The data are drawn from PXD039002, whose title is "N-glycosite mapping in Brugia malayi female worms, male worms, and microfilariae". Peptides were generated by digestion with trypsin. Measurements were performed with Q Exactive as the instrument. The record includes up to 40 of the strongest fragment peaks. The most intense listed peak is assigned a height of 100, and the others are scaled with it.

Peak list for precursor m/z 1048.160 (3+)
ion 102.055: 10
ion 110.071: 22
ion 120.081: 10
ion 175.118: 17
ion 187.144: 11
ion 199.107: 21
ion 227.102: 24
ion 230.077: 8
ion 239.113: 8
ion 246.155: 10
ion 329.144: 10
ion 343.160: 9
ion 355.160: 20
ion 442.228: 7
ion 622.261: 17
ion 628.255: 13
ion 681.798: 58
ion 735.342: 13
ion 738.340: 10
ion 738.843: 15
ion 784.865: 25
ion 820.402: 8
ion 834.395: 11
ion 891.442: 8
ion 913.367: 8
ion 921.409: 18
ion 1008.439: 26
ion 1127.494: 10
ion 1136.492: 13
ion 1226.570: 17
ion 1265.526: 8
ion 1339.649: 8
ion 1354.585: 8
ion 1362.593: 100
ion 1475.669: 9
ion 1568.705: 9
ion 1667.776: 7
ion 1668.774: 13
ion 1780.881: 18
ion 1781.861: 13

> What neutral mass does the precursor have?
3141.458 Da, i.e. (m/z − 1.00728) × 3.

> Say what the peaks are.
- y1, 175.118
- y2, 246.155
- y5, 622.261
- y6, 735.342
- y8, 921.409
- y9, 1008.439
- y10, 1136.492
- y11, 1265.526
- y12, 1362.593
- y12^2+, 681.798
- y13, 1475.669
- y13^2+, 738.340
- b8, 913.367
- b10, 1127.494
- b11, 1226.570
- b12, 1339.649
- b14, 1568.705
- b14^2+, 784.865
- b15, 1667.776
- b15^2+, 834.395
- b16, 1780.881
- a2, 187.144
- internal-PE-CO, 199.107
- internal-PE, 227.102
- internal-ND, 230.077
- internal-HT, 239.113
- internal-NDV, 329.144
- internal-LND, 343.160
- internal-PEQ, 355.160
- internal-VLND, 442.228
- internal-PEQSGE, 628.255
- Imm-E, 102.055
- Imm-H, 110.071
- y13^2+ iso1, 738.843
- b15 iso1, 1668.774

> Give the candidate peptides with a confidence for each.
ITEEDGMHTLVLNDVLPEQSGEISC(cam)EAR
Probability correct: 0.99

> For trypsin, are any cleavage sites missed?
No.

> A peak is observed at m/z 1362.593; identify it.
At m/z 1362.593: y12, corresponding to the last 12 residues (PEQSGEISCEAR), charge 1+.